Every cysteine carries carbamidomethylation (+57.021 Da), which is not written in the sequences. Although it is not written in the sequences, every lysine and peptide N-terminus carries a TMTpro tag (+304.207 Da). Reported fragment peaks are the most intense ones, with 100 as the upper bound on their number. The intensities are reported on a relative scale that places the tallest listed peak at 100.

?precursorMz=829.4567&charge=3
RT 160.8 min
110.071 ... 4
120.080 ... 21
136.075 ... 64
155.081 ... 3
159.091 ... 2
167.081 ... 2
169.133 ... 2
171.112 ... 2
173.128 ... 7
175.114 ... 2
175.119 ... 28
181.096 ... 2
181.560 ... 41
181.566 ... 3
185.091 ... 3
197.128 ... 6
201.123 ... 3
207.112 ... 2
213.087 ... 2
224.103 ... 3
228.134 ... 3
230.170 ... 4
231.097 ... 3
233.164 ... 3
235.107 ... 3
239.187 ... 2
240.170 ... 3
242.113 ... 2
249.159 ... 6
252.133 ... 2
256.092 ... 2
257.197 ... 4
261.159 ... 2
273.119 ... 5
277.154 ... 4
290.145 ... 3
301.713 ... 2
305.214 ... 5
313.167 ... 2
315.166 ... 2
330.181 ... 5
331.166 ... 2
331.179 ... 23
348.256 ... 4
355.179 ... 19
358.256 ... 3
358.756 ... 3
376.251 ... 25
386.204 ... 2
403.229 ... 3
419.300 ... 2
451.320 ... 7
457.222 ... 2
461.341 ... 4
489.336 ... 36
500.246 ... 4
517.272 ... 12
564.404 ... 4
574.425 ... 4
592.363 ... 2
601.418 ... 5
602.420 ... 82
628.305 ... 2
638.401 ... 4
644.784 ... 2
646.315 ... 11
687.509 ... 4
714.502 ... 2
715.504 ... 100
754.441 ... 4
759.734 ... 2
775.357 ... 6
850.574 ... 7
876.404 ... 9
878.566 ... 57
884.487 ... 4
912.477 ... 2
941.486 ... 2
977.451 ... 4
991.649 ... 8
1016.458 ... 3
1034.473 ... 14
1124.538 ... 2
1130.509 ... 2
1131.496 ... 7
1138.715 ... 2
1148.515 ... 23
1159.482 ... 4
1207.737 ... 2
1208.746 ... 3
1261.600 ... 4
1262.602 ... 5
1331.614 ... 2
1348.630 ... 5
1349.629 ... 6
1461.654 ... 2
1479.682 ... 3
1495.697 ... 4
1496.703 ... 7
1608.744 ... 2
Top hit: AILLYIFSINGTTEENLDR (confidence 0.99)
Modified residues: only the fixed ones
Chemical formula: C106[13C]7H181N25[15N]2O35
Calculated monoisotopic mass: 2485.3389 Da
Explained intensity: 75%
Species: Homo sapiens
Neutral mass: 2485.348 Da
Order not shown by the fragments: none
Assignments:
120.080: imm(F)
136.075: imm(Y)
173.128: internal-SI-CO
175.119: y1
201.123: internal-SI
207.112: internal-FS-CO
213.087: internal-TE-H2O
228.134: internal-IN
231.097: internal-TE
233.164: internal-IF-CO
235.107: internal-FS
249.159: internal-LY-CO
261.159: internal-IF
273.119: y2-NH3
277.154: internal-LY
290.145: y2
305.214: cleaved tag
315.166: internal-SIN
348.256: a1
376.251: b1
386.204: y3-NH3
403.229: y3
461.341: a2
489.336: b2
500.246: y4-NH3
517.272: y4
574.425: a3
602.420: b3
628.305: y5-H2O
646.315: y5
687.509: a4
715.504: b4
775.357: y6
850.574: a5
876.404: y7
878.566: b5
977.451: y8
991.649: b6
1016.458: y9-H2O
1034.473: y9
1130.509: y10-H2O
1131.496: y10-NH3
1138.715: b7
1148.515: y10
1207.737: b8-H2O
1261.600: y11
1262.602: y11 M+1
1331.614: y12-NH3
1348.630: y12
1349.629: y12 M+1
1495.697: y13
1496.703: y13 M+1

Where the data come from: Biological source: Homo sapiens. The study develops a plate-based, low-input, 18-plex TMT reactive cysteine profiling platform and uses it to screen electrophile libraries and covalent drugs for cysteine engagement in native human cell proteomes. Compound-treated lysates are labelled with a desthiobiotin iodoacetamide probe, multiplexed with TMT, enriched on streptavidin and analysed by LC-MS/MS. The sample: strain: HEK293T; material: cell lysate; extract: DBIA-labelled cysteine peptides, streptavidin enrichment. enzyme=trypsin. Fragment spectra were generated by HCD and measured on Orbitrap Eclipse.